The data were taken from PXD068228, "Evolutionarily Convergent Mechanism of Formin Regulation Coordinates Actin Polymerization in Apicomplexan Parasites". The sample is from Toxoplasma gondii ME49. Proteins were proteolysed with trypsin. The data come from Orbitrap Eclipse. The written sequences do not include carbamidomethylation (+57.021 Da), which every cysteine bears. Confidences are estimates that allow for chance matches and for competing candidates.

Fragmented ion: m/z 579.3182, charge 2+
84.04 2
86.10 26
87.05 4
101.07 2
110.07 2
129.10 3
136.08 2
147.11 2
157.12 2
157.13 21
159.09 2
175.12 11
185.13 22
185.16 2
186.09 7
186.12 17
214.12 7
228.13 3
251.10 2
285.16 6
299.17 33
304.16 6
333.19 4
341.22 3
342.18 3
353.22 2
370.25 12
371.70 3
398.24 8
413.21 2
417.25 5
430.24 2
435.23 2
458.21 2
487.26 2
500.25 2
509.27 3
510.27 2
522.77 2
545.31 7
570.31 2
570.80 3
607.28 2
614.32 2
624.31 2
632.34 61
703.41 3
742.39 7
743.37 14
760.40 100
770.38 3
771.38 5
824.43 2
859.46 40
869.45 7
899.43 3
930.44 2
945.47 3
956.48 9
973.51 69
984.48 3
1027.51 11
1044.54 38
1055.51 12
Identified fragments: 175.12 = y1; 304.16 = y2; 417.25 = y3; 545.31 = y4; 632.34 = y5; 760.40 = y6; 859.46 = y7; 430.24 = y7^2; 973.51 = y8; 487.26 = y8^2; 1044.54 = y9; 522.77 = y9^2; 185.13 = b2; 299.17 = b3; 398.24 = b4; 614.32 = y5-18; 742.39 = y6-18; 743.37 = y6-17; 371.70 = y6-18^2; 956.48 = y8-17; 1027.51 = y9-17; 509.27 = b5-17; 157.13 = a2; 370.25 = a4; 570.31 = prec-18^2; 570.80 = prec-17^2; 186.09 = int AN; 186.12 = int NV-28; 214.12 = int NV; 228.13 = int VQ; 285.16 = int ANV; 342.18 = int NVQ; 84.04 = imm(E-18); 86.10 = imm(L/I); 87.05 = imm(N); 101.07 = imm(Q)
Peptide matches:
* IANVQSQLER (prob. 99%)
Formula: C48H84N16O17
Mass error: +1.6 ppm
Matched intensity: 88%
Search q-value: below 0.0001
Source protein: ATP-dependent RNA helicase (TGME49_312990, A0A125YGG5)
Location: 461-470
Observed mass: 1156.622 Da